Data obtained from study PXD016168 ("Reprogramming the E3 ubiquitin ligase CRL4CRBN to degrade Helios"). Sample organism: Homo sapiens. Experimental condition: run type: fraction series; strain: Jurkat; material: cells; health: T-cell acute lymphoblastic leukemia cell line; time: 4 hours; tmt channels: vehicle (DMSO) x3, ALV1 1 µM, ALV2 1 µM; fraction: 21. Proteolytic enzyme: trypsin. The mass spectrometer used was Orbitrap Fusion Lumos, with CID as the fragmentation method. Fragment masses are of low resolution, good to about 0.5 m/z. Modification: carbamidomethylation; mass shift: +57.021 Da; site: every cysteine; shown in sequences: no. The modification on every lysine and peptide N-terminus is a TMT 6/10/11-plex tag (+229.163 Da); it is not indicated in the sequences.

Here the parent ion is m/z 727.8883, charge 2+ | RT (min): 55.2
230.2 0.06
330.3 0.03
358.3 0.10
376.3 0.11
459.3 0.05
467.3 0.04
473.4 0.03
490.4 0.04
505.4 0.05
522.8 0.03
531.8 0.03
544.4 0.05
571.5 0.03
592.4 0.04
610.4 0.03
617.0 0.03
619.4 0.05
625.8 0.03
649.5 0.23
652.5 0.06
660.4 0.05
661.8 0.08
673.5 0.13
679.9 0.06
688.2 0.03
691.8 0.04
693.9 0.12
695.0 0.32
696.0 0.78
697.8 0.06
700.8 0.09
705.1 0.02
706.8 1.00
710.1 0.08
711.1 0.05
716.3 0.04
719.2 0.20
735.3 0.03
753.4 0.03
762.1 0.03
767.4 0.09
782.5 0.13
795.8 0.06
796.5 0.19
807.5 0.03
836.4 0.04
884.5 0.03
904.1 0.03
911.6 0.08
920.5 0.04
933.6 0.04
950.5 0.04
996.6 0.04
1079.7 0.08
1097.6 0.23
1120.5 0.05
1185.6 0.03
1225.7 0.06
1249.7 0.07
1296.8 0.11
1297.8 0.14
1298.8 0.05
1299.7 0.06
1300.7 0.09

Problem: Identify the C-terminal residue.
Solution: K = lysine.

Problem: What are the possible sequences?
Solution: QWEYNEK
Match confidence: 0.99
Also possible: none

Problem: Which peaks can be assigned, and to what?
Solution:
ion	m/z
a1	330.3
b1	358.3
y1	376.3
y2	505.4
b2	544.4
y3	619.4
b3	673.5
p-H2O 2+	719.2
y4	782.5
b4	836.4
y5	911.6
b5	950.5
y6	1097.6

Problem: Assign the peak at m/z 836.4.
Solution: Assignment for m/z 836.4: b4, i.e. the first 4 residues (QWEY), charge 1+.

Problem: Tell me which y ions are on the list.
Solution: y1, y2, y3, y4, y5 and y6.

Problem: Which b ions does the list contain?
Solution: b1, b2, b3, b4 and b5.

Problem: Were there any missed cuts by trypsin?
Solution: Zero missed sites.